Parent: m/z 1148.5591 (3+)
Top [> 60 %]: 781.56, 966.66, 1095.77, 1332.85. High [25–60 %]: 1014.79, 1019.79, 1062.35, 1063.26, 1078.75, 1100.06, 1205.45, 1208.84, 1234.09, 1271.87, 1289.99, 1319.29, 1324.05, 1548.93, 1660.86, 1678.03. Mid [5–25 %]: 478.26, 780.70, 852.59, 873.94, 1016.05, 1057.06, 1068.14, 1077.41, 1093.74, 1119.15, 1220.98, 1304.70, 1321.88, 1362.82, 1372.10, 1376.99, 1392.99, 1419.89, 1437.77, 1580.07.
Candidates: {"EEALQNLSEFQFAAVLFNALLENASSEESSR": "fairly high"}
Mods: none | Monoisotopic mass: 3442.6529 Da | Intensity explained: 44% | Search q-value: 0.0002
Annotated peaks:
780.70,b7-H2O
781.56,y7
852.59,y8
966.66,y9
1014.79,b9
1062.35,b19^2
1095.77,y10
1208.84,y11
1289.99,b11
1321.88,y12
1324.05,y24^2
1392.99,y13
1678.03,b15

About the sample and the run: The sample was taken from Selaginella moellendorffii. Recorded for this sample: run type: fraction series; material: green tissue; extract: native protein extract, size exclusion chromatography; fraction: SEC fraction 06. The proteins had been digested by trypsin. Acquired on Orbitrap Fusion Lumos. Fragment m/z values are accurate only to about 0.5.